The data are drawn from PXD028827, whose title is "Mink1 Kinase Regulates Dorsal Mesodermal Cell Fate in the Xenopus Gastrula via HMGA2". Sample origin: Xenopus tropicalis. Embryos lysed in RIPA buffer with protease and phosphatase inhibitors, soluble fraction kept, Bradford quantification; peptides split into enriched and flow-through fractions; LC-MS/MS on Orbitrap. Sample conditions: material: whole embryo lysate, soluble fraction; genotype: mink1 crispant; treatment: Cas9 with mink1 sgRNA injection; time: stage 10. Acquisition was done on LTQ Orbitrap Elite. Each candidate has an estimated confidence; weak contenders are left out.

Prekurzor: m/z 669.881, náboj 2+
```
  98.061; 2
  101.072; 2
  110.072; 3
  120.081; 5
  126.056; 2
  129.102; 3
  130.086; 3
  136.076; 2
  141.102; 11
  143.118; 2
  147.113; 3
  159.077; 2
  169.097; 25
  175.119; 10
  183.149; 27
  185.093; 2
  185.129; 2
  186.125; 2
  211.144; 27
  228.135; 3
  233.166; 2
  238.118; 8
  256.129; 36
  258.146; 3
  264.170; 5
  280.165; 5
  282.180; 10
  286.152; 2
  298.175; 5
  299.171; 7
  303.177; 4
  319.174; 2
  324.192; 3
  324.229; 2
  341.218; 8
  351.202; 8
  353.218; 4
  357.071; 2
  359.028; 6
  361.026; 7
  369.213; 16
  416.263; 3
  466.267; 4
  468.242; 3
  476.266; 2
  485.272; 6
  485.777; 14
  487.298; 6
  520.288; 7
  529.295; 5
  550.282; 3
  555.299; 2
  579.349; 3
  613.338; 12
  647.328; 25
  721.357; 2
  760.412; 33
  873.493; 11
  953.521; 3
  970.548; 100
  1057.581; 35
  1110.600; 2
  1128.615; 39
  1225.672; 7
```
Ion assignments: y(1) +R = 175.119 | y(2) +Q = 303.177 | y(3) +I = 416.263 | y(4) +A = 487.298 | y(5) +C(cam) = 647.328 | y(6) +I = 760.412 | y(7) +I = 873.493 | y(8) +P = 970.548 | y(8)^2 = 485.777 | y(9) +S = 1057.581 | y(9)^2 = 529.295 | y(10) +A = 1128.615 | y(11) +P = 1225.672 | y(11)^2 = 613.338 | b(2) +LP = 211.144 | b(3) +A = 282.180 | b(4) +S = 369.213 | b(5) +P = 466.267 | b(6) +I = 579.349 | y(2)-NH3 = 286.152 | y(8)-NH3 = 953.521 | y(9)-H2O^2 = 520.288 | y(10)-H2O = 1110.600 | b(3)-H2O = 264.170 | b(4)-H2O = 351.202 | a(2) = 183.149 | a(4) = 341.218 | int PA-CO = 141.102 | int AS = 159.077 | int PA = 169.097 | int SP = 185.093 | int AI = 185.129 | int PAS-H2O = 238.118 | int PAS = 256.129 | int SPI-H2O = 280.165 | int SPI = 298.175 | int PII = 324.229 | int PIIC(cam)A = 555.299 | Imm-Q = 101.072
Proposed peptide: LPASPIIC(cam)AIQR
Posterior probability: 0.99
Modified residues: carbamidomethylation on C8
Chemical formula: C59H103N17O16S
Share of listed intensity explained: 87%